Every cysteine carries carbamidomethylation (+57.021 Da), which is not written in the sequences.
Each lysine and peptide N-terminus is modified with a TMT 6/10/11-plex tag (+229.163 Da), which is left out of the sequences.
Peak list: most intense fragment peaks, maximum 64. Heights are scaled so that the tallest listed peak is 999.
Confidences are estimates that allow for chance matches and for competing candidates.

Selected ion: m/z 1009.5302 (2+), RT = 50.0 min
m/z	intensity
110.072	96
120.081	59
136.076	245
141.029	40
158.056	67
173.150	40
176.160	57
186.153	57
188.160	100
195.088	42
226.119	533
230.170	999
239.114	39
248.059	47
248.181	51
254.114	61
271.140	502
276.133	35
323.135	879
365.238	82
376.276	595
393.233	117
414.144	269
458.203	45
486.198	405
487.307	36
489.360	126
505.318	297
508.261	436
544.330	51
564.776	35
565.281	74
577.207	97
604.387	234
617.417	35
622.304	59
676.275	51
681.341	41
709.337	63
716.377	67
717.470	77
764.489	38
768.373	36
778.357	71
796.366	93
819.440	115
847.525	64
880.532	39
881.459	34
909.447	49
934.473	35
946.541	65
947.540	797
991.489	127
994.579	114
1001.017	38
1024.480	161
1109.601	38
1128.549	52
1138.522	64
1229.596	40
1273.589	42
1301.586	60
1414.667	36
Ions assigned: 230.170 (cleaved tag), 376.276 (y1), 508.261 (b2), 505.318 (y2), 136.076 (Imm-Y), 604.387 (y3), 1024.480 (b8), 393.233 (b1), 994.579 (y6), 796.366 (b6), 365.238 (a1), 717.470 (y4), 565.281 (b3), 778.357 (b6-H2O), 1138.522 (b9), 709.337 (b5), 1301.586 (b10), 622.304 (b4), 909.447 (b7), 1273.589 (a10), 681.341 (a5), 880.532 (y5), 1109.601 (y7), 1001.017 (parent-NH3++), 487.307 (y2-H2O), 768.373 (a6), 1414.667 (b11), 881.459 (a7)
Rank 1: YDGGSSIN[Deamidated]NYIVEK (0.99)
Chemical formula: C84[13C]8H142N18[15N]2O30; Calculated monoisotopic mass: 2017.0410 Da; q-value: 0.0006; Taxon: Mus musculus; Residues the ladder does not order: none

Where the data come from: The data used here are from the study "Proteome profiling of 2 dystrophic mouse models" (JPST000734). The sample was taken from Mus musculus. Digested with trypsin. Peptides were fragmented with HCD and the spectra were recorded on Q Exactive.